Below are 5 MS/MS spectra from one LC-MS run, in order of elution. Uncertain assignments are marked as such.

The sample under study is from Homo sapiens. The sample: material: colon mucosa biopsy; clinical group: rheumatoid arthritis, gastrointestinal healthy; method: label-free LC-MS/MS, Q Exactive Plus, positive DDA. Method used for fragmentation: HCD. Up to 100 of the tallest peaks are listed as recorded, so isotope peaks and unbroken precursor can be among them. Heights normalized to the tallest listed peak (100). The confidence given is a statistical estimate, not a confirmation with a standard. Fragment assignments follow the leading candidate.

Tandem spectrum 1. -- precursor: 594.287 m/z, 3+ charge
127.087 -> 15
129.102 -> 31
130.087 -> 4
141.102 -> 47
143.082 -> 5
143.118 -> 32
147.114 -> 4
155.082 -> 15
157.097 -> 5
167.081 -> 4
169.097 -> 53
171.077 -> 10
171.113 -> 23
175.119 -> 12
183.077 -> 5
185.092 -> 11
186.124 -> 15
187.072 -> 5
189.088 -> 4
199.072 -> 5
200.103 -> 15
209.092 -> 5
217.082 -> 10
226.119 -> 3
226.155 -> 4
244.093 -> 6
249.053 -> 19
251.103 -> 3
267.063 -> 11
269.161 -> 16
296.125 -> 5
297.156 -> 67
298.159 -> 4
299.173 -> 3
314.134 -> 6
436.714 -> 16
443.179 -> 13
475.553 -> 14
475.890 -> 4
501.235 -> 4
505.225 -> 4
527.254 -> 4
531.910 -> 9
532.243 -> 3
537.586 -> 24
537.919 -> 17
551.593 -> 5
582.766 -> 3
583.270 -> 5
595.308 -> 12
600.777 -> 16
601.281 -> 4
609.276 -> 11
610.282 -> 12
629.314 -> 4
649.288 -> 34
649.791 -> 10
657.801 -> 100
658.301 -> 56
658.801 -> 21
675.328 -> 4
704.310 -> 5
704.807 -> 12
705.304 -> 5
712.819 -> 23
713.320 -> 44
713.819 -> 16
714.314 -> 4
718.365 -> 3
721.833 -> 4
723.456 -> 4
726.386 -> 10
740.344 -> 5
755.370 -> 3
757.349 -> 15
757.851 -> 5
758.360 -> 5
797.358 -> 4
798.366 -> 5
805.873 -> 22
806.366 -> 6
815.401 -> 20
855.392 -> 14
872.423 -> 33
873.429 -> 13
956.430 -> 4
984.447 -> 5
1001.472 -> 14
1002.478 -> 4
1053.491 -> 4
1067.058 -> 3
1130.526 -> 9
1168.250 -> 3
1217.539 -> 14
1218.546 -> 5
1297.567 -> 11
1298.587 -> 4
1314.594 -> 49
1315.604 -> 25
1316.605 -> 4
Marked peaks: [(505.225, "y4"), (815.401, "y7"), (872.423, "y8"), (436.714, "y8(2+)"), (1001.472, "y9"), (501.235, "y9(2+)"), (1217.539, "y11"), (609.276, "y11(2+)"), (1314.594, "y12"), (657.801, "y12(2+)"), (721.833, "y13(2+)"), (757.349, "y14(2+)"), (805.873, "y15(2+)"), (537.586, "y15(3+)"), (171.113, "b2"), (244.093, "y2-H2O"), (798.366, "y7-NH3"), (855.392, "y8-NH3"), (984.447, "y9-NH3"), (1297.567, "y12-NH3"), (649.288, "y12-NH3(2+)"), (712.819, "y13-H2O(2+)"), (713.320, "y13-NH3(2+)"), (797.358, "y15-NH3(2+)"), (143.118, "a2"), (127.087, "internal-GP-CO"), (141.102, "internal-AP-CO"), (155.082, "internal-GP"), (157.097, "internal-PS-CO"), (167.081, "internal-PS-H2O"), (169.097, "internal-AP"), (185.092, "internal-PS"), (187.072, "internal-EG"), (189.088, "internal-SE-CO"), (199.072, "internal-SE-H2O"), (200.103, "internal-AQ"), (217.082, "internal-SE"), (226.119, "internal-QP"), (296.125, "internal-PSE-H2O"), (297.156, "internal-PAQ"), (314.134, "internal-PSE"), (443.179, "internal-PSEE"), (610.282, "internal-PAQPSE"), (298.159, "internal-PAQ iso1"), (537.919, "y15(3+) iso1"), (649.791, "y12-NH3(2+) iso1"), (658.301, "y12(2+) iso1"), (658.801, "y12(2+) iso2"), (713.819, "y13-NH3(2+) iso1"), (714.314, "y13-NH3(2+) iso2"), (757.851, "y14(2+) iso1"), (873.429, "y8 iso1"), (1002.478, "y9 iso1"), (1218.546, "y11 iso1"), (1315.604, "y12 iso1"), (1316.605, "y12 iso2")]
Putative peptide: VAPAQPSEEGPGRKDEN
Probability correct: 99%
Competing matches: nothing close
Calculated mass: 1779.8388 Da
Matched intensity: 76%
Backbone bonds with an ion: 9 of 16

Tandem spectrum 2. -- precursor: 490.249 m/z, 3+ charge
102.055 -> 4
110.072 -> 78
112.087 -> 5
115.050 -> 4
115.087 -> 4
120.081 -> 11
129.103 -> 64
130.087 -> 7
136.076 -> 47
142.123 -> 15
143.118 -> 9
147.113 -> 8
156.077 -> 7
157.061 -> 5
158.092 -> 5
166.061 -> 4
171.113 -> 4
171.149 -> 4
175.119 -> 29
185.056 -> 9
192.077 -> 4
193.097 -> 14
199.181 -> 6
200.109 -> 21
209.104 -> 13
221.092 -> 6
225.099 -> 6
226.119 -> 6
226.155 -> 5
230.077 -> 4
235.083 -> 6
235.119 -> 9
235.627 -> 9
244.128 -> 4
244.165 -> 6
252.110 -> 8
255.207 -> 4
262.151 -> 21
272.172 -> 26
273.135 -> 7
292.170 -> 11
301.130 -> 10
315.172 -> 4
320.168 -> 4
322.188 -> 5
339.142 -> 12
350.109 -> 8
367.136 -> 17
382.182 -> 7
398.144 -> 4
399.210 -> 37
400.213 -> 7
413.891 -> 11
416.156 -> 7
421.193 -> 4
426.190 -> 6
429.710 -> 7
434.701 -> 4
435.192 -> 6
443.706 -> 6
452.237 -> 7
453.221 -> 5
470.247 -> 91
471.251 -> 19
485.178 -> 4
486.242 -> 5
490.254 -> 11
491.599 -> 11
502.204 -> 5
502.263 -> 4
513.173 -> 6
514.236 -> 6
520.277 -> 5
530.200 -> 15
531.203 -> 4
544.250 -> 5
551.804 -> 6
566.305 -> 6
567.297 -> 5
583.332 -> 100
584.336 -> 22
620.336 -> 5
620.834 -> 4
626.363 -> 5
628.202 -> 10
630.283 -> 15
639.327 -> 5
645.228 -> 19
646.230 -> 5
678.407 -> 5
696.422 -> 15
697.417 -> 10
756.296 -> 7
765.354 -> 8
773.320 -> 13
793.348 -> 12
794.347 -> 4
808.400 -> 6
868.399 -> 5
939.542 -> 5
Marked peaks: [(175.119, "y1"), (262.151, "y2"), (399.210, "y3"), (200.109, "y3(2+)"), (470.247, "y4"), (235.627, "y4(2+)"), (583.332, "y5"), (292.170, "y5(2+)"), (696.422, "y6"), (939.542, "y8"), (551.804, "y9(2+)"), (620.336, "y10(2+)"), (413.891, "y10(3+)"), (230.077, "b2"), (367.136, "b3"), (530.200, "b4"), (645.228, "b5"), (773.320, "b6"), (443.706, "b7(2+)"), (158.092, "y1-NH3"), (382.182, "y3-NH3"), (452.237, "y4-H2O"), (453.221, "y4-NH3"), (566.305, "y5-NH3"), (678.407, "y6-H2O"), (350.109, "b3-NH3"), (513.173, "b4-NH3"), (628.202, "b5-NH3"), (756.296, "b6-NH3"), (868.399, "b7-H2O"), (434.701, "b7-H2O(2+)"), (435.192, "b7-NH3(2+)"), (339.142, "a3"), (502.204, "a4"), (209.104, "internal-AH"), (225.099, "internal-HS"), (244.128, "internal-DK"), (273.135, "internal-HY-CO"), (301.130, "internal-HY"), (322.188, "internal-LAH"), (416.156, "internal-N[+0.9840]HY"), (520.277, "internal-YDKI"), (544.250, "internal-HYDK"), (110.072, "immonium H"), (112.087, "immonium R-NH3"), (136.076, "immonium Y"), (400.213, "y3 iso1"), (471.251, "y4 iso1"), (531.203, "b4 iso1"), (584.336, "y5 iso1"), (620.834, "y10(2+) iso1"), (646.230, "b5 iso1")]
Putative peptide: NN[+0.9840]HYDKILAHSR
Probability correct: 75%
Competing matches: N[+0.9840]NHYDKILAHSR (25%)

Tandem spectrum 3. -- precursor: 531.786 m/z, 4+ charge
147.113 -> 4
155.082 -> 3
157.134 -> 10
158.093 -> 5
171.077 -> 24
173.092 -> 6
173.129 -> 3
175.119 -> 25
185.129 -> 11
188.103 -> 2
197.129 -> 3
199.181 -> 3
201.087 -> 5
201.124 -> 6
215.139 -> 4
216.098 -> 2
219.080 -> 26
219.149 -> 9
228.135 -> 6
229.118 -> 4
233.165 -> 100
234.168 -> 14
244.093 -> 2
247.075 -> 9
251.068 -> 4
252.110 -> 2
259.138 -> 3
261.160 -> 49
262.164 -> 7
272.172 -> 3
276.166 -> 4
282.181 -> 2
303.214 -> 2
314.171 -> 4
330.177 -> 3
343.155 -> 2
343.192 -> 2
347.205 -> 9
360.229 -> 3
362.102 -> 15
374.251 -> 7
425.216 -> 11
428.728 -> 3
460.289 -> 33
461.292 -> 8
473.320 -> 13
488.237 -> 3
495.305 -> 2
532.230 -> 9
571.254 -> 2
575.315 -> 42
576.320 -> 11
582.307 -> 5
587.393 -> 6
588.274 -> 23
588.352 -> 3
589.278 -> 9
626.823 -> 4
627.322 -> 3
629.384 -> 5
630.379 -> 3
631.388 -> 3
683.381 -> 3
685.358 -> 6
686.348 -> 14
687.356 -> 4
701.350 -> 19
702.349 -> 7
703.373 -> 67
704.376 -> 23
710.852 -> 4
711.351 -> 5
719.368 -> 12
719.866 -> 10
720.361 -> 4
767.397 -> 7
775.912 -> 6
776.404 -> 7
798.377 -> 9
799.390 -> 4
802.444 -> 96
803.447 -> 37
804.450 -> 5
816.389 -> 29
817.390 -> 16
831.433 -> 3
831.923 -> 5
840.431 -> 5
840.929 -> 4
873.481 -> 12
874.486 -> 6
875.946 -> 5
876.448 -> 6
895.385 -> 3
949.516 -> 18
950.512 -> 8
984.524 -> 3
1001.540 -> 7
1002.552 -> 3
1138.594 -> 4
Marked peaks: [(175.119, "y1"), (303.214, "y2"), (374.251, "y3"), (473.320, "y4"), (588.352, "y5"), (873.481, "y8"), (1001.540, "y9"), (1138.594, "y10"), (626.823, "y11(2+)"), (719.368, "y13(2+)"), (775.912, "y14(2+)"), (840.431, "y15(2+)"), (261.160, "b2"), (875.946, "b16(2+)"), (158.093, "y1-NH3"), (428.728, "y8-NH3(2+)"), (984.524, "y9-NH3"), (710.852, "y13-NH3(2+)"), (767.397, "y14-NH3(2+)"), (831.433, "y15-H2O(2+)"), (831.923, "y15-NH3(2+)"), (233.165, "a2"), (314.171, "internal-IAE"), (234.168, "a2 iso1"), (262.164, "b2 iso1"), (627.322, "y11(2+) iso1"), (711.351, "y13-NH3(2+) iso1"), (719.866, "y13(2+) iso1"), (720.361, "y13(2+) iso2"), (840.929, "y15(2+) iso1"), (874.486, "y8 iso1"), (876.448, "b16(2+) iso1"), (1002.552, "y9 iso1")]
Putative peptide: FIIAEIGQNHQGDLDVAKR
Probability correct: 90%
Competing matches: FIIAEIGQNHQGLDDVAKR (10%)
Calculated mass: 2123.1124 Da
Matched intensity: 32%
Backbone bonds with an ion: 13 of 18

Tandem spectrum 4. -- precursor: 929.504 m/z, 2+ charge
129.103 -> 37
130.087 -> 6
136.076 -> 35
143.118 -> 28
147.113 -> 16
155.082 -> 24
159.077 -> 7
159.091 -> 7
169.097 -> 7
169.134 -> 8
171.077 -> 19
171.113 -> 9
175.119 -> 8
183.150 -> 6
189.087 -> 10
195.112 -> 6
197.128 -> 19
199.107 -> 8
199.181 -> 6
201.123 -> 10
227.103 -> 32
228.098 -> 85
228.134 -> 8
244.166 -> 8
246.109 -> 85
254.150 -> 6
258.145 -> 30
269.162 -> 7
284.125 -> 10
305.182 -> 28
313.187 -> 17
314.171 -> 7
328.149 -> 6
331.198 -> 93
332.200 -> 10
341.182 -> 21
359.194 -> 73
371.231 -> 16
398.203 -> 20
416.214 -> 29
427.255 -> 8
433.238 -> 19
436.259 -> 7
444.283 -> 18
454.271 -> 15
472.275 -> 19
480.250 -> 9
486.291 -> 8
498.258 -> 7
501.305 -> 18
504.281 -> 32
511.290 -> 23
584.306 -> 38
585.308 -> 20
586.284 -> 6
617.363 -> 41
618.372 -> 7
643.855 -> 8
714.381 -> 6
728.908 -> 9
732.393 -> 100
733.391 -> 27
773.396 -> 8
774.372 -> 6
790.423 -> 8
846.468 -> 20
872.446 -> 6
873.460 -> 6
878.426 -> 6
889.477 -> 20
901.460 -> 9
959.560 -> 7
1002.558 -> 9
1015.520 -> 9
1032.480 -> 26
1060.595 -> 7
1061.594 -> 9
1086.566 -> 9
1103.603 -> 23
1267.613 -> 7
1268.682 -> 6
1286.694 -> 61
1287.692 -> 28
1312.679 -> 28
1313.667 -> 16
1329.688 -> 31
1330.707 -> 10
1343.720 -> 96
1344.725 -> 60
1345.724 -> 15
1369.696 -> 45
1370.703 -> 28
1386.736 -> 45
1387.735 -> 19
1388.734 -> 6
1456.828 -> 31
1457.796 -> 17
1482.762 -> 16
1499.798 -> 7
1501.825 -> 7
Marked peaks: [(147.113, "y1"), (305.182, "y3"), (433.238, "y4"), (504.281, "y5"), (617.363, "y6"), (732.393, "y7"), (889.477, "y8"), (1002.558, "y9"), (1103.603, "y10"), (1329.688, "y12"), (1386.736, "y13"), (1499.798, "y14"), (189.087, "b2"), (246.109, "b3"), (359.194, "b4"), (472.275, "b5"), (129.103, "y1-H2O"), (130.087, "y1-NH3"), (416.214, "y4-NH3"), (714.381, "y7-H2O"), (872.446, "y8-NH3"), (1086.566, "y10-NH3"), (1312.679, "y12-NH3"), (1369.696, "y13-NH3"), (1482.762, "y14-NH3"), (171.077, "b2-H2O"), (228.098, "b3-H2O"), (341.182, "b4-H2O"), (454.271, "b5-H2O"), (511.290, "b6-H2O"), (331.198, "a4"), (444.283, "a5"), (143.118, "internal-GI-CO"), (155.082, "internal-GP"), (159.077, "internal-GT"), (171.113, "internal-GI"), (199.107, "internal-PE-CO"), (227.103, "internal-PE"), (258.145, "internal-SGI"), (284.125, "internal-GPE"), (313.187, "internal-LAQ"), (328.149, "internal-PET"), (371.231, "internal-SGIL"), (332.200, "a4 iso1"), (733.391, "y7 iso1"), (1370.703, "y13-NH3 iso1"), (1387.735, "y13 iso1"), (1388.734, "y13 iso2")]
Putative peptide: TSGILGPETLR[+0.9840]DLAQGTK
Probability correct: 99%
Competing matches: nothing close
Calculated mass: 1856.9844 Da
Matched intensity: 62%
Backbone bonds with an ion: 14 of 17

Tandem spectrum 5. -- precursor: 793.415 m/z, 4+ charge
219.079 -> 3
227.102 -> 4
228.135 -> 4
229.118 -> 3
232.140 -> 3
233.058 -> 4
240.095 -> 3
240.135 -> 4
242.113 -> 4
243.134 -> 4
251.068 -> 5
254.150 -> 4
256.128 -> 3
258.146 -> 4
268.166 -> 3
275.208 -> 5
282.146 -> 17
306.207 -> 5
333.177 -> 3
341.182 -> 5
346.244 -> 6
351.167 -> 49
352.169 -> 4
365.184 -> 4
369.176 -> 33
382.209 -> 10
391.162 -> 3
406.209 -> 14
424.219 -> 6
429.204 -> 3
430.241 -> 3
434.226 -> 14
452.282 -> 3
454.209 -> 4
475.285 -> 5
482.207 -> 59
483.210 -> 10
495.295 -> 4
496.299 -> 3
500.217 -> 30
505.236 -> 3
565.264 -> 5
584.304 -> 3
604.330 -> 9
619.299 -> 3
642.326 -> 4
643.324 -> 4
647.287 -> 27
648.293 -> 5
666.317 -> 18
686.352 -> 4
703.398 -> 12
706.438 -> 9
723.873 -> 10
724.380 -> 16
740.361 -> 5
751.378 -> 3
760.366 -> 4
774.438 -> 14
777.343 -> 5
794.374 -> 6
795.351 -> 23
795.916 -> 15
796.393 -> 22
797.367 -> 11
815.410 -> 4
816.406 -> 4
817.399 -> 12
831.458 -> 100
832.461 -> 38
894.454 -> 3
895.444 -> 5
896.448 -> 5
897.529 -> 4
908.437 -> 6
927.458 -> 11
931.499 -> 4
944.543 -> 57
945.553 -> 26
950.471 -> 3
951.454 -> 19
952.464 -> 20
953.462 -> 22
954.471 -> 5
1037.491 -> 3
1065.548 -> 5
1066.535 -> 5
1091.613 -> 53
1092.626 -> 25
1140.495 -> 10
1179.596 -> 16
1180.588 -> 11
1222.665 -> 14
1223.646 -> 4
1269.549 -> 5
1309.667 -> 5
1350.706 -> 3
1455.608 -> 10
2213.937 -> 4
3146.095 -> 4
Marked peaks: [(275.208, "y2"), (346.244, "y3"), (475.285, "y4"), (604.330, "y5"), (703.398, "y6"), (774.438, "y7"), (831.458, "y8"), (944.543, "y9"), (1091.613, "y10"), (1222.665, "y11"), (795.916, "y15-NH3(2+)"), (1179.596, "b10-H2O"), (228.135, "internal-GAV"), (240.135, "internal-AVS-H2O"), (258.146, "internal-AVS"), (268.166, "internal-GPL"), (832.461, "y8 iso1"), (945.553, "y9 iso1"), (1092.626, "y10 iso1")]
Putative peptide: [+42.0106]-WDPNVLYGPLHTKQAVSMFLGAVEEAKK
Probability correct: 90%
Competing matches: nothing close
Calculated mass: 3169.6270 Da
Matched intensity: 37%
Backbone bonds with an ion: 10 of 27